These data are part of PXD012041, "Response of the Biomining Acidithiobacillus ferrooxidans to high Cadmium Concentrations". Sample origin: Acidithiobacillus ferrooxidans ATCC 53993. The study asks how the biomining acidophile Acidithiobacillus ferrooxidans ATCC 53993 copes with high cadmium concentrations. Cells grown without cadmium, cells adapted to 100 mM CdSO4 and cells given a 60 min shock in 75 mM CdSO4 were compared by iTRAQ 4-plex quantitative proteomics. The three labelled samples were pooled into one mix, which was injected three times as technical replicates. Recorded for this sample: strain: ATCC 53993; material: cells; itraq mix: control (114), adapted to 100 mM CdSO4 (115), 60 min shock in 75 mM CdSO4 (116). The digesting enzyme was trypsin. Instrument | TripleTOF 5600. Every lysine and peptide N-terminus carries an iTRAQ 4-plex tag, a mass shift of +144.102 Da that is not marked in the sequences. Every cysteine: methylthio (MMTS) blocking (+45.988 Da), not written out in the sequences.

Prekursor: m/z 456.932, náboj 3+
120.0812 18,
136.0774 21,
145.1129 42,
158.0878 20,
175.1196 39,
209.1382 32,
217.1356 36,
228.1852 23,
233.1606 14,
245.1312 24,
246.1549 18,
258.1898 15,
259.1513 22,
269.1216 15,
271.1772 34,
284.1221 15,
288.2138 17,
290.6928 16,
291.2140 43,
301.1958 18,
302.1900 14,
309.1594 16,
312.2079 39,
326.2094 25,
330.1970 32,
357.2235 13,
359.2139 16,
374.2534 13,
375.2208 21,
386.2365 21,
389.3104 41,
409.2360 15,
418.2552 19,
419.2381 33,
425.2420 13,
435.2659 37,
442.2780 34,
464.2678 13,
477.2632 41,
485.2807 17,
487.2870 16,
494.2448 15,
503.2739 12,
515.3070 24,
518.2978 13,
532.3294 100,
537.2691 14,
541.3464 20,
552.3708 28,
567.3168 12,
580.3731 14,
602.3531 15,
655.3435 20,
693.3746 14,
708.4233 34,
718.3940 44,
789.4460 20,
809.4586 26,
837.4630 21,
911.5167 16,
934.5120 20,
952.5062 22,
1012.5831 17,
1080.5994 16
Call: KYAGEPFLR
Posterior probability: 99%
Formula: C59[13C]6H101N15[15N]2O15
Calculated monoisotopic mass: 1367.7805 Da
Intensity explained: 38%
Backbone bonds with an ion: 7 of 8
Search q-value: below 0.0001
Measured neutral mass: 1367.774 Da
Order taken from the database: F7-L8
Peak labels: y1 (175.12), y3 (435.27), y4 (532.33), y6 (718.39), y8 (952.51), b2 (580.37), b2^2+ (290.69), b3^2+ (326.21), b4 (708.42), b5 (837.46), b5^2+ (419.24), b6 (934.51), y2-NH3 (271.18), y4-NH3 (515.31), a1 (389.31), a2 (552.37), immonium F (120.08), immonium Y (136.08)